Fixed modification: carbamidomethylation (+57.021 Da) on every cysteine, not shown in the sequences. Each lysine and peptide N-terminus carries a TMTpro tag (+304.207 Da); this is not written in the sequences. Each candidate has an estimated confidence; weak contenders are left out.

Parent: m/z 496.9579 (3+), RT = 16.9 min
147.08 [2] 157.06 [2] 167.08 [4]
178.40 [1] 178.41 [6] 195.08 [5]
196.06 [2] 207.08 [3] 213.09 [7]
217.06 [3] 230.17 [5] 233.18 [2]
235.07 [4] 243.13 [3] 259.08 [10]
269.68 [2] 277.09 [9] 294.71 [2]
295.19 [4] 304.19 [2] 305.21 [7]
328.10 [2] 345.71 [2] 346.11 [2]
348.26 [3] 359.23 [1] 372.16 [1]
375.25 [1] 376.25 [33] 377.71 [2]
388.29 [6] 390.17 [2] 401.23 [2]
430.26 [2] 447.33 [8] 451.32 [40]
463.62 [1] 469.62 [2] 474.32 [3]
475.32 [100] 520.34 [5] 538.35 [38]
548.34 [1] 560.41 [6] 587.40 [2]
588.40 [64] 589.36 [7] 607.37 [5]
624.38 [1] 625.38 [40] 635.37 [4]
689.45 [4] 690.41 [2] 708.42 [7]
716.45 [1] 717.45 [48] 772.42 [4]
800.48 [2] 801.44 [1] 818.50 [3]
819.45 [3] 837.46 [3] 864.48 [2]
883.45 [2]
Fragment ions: 451.32 (y1+ +K), 538.35 (y2+ +S), 269.68 (y2++), 625.38 (y3+ +S), 772.42 (y4+ +M(ox)), 376.25 (b1+ +A), 475.32 (b2+ +V), 588.40 (b3+ +I), 717.45 (b4+ +E), 864.48 (b5+ +M(ox)), 520.34 (y2-H2O+), 607.37 (y3-H2O+), 304.19 (y3-H2O++), 708.42 (y4-CH4SO+), 377.71 (y4-H2O++), 837.46 (y5-CH4SO+), 883.45 (y5-H2O+), 800.48 (b5-CH4SO+), 348.26 (a1+), 447.33 (a2+), 560.41 (a3+), 689.45 (a4+), 207.08 (internal-M(ox)S-CO), 217.06 (internal-M(ox)S-H2O), 235.07 (internal-M(ox)S), 243.13 (internal-IE), 259.08 (internal-EM(ox)-H2O), 277.09 (internal-EM(ox)), 372.16 (internal-IEM(ox)-H2O), 390.17 (internal-IEM(ox)), 305.21 (whole tag)
Possible peptides: {"AVIEM(ox)SSK": "99%"}
PTMs: oxidation on M5
Chemical formula: C52[13C]14H115N11[15N]4O20S
Calculated mass: 1487.8515 Da
Precursor error: +0.3 ppm
Matched intensity: 83%
Backbone bonds with an ion: 7 of 7
Taxon: Homo sapiens

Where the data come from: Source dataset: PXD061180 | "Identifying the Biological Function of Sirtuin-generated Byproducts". Sample source (organism): Homo sapiens. Sample conditions: strain: HCT116; material: cell lysate; extract: soluble fraction after 48-58 °C heat gradient; multiplexed treatments: water control, O-acetyl-ADP-ribose, ADP-ribose, nicotinamide, NAD, AMP (1 mM each). The peptides come from proteins digested with trypsin. Recorded with HCD fragmentation (instrument: Orbitrap Fusion Lumos).